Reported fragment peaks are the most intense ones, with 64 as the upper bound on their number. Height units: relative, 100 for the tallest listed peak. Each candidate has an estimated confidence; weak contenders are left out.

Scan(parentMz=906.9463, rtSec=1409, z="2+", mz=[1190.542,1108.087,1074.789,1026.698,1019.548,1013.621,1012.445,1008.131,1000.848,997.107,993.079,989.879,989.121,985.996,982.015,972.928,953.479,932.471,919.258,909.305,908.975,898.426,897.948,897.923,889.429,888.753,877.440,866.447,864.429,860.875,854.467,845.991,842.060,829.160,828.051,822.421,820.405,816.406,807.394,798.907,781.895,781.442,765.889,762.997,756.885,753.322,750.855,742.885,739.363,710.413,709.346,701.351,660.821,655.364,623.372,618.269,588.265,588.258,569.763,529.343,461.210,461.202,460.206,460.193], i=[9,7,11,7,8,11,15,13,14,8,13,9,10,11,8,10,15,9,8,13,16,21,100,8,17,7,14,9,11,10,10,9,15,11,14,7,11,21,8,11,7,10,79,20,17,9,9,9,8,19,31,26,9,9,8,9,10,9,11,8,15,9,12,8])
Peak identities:
y5	623.372
y6 +S	710.413
y7 +A	781.442
y14 2+	798.907
b4	460.206
b5 +Q	588.265
b6 +L	701.351
b13 2+	709.346
b14 2+ +I	765.889
b15 2+ +T	816.406
b14-H2O 2+	756.885
b15-H2O 2+	807.394
p-H2O 2+	897.948
p-NH3 2+	898.426
Suggested sequence: ESKDQLSEDASKVITY
ID confidence: 0.99
Other candidates: n/a
Modifications: none; Error: -0.5 ppm; Intensity explained: 41%; Backbone bonds with an ion: 10 of 15; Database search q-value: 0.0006; Species: Mus musculus; Order not fixed by the main ion series: E1-S2, K3-D4, S7-D9, K12-V13

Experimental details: The sample was obtained from Mus musculus. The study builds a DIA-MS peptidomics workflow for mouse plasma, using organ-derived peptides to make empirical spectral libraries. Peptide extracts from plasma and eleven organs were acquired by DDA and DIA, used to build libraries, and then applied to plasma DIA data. Conditions of this sample: material: hippocampus; extract: endogenous peptide extract. Take into account that no protease digestion was applied to these peptides. The measurements were made on timsTOF HT.